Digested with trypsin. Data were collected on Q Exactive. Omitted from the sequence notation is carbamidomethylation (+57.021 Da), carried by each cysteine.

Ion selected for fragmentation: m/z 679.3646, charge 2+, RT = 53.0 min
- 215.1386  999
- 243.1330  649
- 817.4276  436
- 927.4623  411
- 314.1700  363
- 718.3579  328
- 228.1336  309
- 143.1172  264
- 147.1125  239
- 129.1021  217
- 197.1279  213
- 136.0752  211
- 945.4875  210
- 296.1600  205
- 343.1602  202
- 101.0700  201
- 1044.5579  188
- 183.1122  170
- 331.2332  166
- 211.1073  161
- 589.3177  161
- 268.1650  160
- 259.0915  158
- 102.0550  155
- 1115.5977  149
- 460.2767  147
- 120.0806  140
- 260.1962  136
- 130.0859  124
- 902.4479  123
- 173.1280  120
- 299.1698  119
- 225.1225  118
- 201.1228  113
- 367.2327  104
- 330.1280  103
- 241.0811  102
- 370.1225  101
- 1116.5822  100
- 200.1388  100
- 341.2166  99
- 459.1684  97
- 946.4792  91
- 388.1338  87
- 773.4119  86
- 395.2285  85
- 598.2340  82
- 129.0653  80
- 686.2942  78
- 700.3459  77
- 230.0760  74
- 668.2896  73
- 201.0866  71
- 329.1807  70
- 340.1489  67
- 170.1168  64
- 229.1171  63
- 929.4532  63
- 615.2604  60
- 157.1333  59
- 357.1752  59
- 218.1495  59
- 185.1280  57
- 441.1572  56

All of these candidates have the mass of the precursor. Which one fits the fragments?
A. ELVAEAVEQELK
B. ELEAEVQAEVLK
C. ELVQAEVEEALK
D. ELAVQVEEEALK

Choice D (ELAVQVEEEALK).

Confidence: secure
Fragment assignments:
mz,ion
101.0700,Imm-Q
102.0550,a1
129.1021,y1-H2O
130.0859,y1-NH3
147.1125,y1
157.1333,int. LA-CO
185.1280,int. LA
200.1388,int. VQ-CO
201.0866,int. EA
201.1228,int. VE-CO
211.1073,int. VE-H2O
215.1386,a2
225.1225,b2-H2O
228.1336,int. VQ
229.1171,int. VE
241.0811,int. EE-H2O
243.1330,b2
259.0915,int. EE
260.1962,y2
296.1600,b3-H2O
299.1698,int. AVQ
314.1700,b3
330.1280,int. EEA
331.2332,y3
357.1752,int. QVE
370.1225,int. EEE-H2O
388.1338,int. EEE
395.2285,b4-H2O
459.1684,int. EEEA
460.2767,y4
589.3177,y5
700.3459,y6-H2O
718.3579,y6
817.4276,y7
945.4875,y8
1044.5579,y9
1115.5977,y10